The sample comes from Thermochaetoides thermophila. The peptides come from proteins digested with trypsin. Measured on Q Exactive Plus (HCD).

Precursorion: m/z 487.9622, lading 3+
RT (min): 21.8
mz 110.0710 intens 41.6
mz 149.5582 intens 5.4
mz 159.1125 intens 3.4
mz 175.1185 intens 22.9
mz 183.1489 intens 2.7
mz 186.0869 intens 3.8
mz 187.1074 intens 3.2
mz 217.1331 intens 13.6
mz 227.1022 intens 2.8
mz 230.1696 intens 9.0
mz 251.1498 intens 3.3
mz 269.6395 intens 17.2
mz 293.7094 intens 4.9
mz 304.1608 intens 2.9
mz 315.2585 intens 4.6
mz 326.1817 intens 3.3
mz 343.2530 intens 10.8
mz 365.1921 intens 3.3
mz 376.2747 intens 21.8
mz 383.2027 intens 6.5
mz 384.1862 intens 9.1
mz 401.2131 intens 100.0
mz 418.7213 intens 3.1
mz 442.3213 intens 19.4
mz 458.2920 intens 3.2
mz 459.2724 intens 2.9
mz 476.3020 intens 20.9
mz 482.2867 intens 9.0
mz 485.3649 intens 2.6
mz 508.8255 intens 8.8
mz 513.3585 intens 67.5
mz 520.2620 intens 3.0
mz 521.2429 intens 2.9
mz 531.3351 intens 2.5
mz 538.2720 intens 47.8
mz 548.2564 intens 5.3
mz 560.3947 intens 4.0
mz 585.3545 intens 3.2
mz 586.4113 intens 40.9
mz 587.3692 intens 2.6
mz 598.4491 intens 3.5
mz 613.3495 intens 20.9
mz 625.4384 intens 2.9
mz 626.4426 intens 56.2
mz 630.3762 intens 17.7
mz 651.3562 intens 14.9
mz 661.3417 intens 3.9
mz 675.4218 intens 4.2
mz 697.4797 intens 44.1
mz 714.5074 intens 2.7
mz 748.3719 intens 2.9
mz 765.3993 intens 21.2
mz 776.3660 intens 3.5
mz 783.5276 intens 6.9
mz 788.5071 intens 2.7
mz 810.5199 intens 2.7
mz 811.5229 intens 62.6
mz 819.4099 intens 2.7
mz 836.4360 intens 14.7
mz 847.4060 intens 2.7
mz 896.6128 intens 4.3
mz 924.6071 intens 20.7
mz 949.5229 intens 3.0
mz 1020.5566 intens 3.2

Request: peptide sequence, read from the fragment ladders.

The uncharged mass of the precursor at m/z 487.9622 (3+) is 1460.865 Da.

y series, C-terminal residue first, counted from water plus a proton (19.018):
y1 175.1185: +156.1007 = R
y2 304.1608: +129.0423 = E
y3 401.2131: +97.0523 = P
y4 538.2720: +137.0589 = H
y5 651.3562: +113.0842 = L/I
y6 765.3993: +114.0431 = N
y7 836.4360: +71.0367 = A
y8 949.5229: +113.0869 = L/I
y9 1020.5566: +71.0337 = A
Remaining mass between the last y ion and MH+: 441.32 = a gap consistent with L/I + V, after taking off the terminal +229.16

b series (read from the N-terminus; start 1.007, a proton):
b1 343.2530: +342.2457 = L/I with the terminal +229.16
b2 442.3213: +99.0683 = V
b3 513.3585: +71.0372 = A
b4 626.4426: +113.0841 = L/I
b5 697.4797: +71.0371 = A
b6 811.5229: +114.0432 = N
b7 924.6071: +113.0842 = L/I

The peptide in the match is (+229.16)-IVALANLHPER, at 1460.867 Da by calculation. The masses do not tell L from I, so that choice is not read from the ladders.

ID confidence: 99%
Peak assignments: {"y3": 401.2131, "b3": 513.3585, "b6": 811.5229, "b4": 626.4426, "y4": 538.2720, "b5": 697.4797, "immonium H": 110.0710, "y1": 175.1185, "y6": 765.3993, "b7": 924.6071, "b2": 442.3213, "y4++": 269.6395, "y5": 651.3562, "y7": 836.4360, "b1": 343.2530, "y3-NH3": 384.1862, "whole tag": 230.1696, "p-NH3+++": 482.2867, "a6": 783.5276, "y6++": 383.2027, "a1": 315.2585, "a7": 896.6128, "internal AN": 186.0869, "a4": 598.4491, "internal NLH": 365.1921, "internal LH": 251.1498, "y5++": 326.1817, "y9": 1020.5566, "y7++": 418.7213, "y8": 949.5229, "y4-H2O": 520.2620, "y4-NH3": 521.2429, "y6-NH3": 748.3719, "y2": 304.1608, "internal PE": 227.1022, "y7-NH3": 819.4099, "a3": 485.3649, "b8++": 531.3351}